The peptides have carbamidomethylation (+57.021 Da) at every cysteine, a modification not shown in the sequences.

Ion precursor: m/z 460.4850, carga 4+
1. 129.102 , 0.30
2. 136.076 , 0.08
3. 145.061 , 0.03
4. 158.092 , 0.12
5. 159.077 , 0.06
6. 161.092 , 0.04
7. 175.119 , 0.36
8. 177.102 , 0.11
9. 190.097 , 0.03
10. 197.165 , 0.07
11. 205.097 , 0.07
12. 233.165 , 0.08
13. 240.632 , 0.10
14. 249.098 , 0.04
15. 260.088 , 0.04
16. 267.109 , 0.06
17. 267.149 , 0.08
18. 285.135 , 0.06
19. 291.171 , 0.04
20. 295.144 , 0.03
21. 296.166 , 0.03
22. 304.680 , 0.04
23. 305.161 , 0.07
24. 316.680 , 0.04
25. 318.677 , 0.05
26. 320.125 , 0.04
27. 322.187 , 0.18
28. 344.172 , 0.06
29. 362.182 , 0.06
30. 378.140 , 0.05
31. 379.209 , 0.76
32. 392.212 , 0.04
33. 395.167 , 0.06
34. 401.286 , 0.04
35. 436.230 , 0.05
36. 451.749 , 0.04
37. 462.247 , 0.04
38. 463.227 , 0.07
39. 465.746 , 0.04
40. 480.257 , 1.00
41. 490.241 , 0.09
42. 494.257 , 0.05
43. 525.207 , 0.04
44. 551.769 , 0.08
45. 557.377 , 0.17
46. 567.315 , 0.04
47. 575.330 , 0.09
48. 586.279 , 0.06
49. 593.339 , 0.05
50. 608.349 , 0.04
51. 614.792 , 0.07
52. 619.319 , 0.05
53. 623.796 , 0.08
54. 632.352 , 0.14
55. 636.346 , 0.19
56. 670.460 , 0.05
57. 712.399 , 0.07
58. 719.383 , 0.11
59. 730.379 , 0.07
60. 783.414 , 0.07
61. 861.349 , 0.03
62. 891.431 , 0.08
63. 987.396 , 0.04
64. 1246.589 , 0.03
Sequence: KIQEHFFGDSGLTGFR (confidence 99%)
Modified residues: none
Chemical formula: C84H123N23O24
Calculated monoisotopic mass: 1837.9111 Da
Explained intensity: 76%
Bond coverage: 10 of 15
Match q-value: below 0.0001
Taxon: Dicentrarchus labrax
Observed mass: 1837.911 Da
Order not fixed by the main ion series: K1-H5, S10-G11
Peak identities: y1 (175.119) | y2 (322.187) | y3 (379.209) | y4 (480.257) | y4²⁺ (240.632) | y5 (593.339) | b5 (636.346) | b5²⁺ (318.677) | b6 (783.414) | b6²⁺ (392.212) | b7²⁺ (465.746) | b8²⁺ (494.257) | b9²⁺ (551.769) | b11 (1246.589) | b11²⁺ (623.796) | y1-NH3 (158.092) | y2-NH3 (305.161) | y3-NH3 (362.182) | y4-H2O (462.247) | y4-NH3 (463.227) | y5-H2O (575.330) | y6-H2O (632.352) | y6-H2O²⁺ (316.680) | y7-H2O (719.383) | y9-H2O (891.431) | b5-NH3 (619.319) | b10-H2O²⁺ (586.279) | b11-H2O²⁺ (614.792) | a5 (608.349) | int(SG) (145.061) | int(TG) (159.077) | int(FG-CO) (177.102) | int(FG) (205.097) | int(EH-H2O) (249.098) | int(GDS) (260.088) | int(EH) (267.109) | int(FF-CO) (267.149) | int(HF) (285.135) | int(FF) (295.144) | int(FGD) (320.125) | int(QEH) (395.167)

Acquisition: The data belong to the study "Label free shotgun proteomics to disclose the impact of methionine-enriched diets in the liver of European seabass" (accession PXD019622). Taxon: Dicentrarchus labrax. Conditions of this sample: material: liver; time: 85 days of feeding. The protein sample was treated with trypsin for digestion. Data acquired on Q Exactive.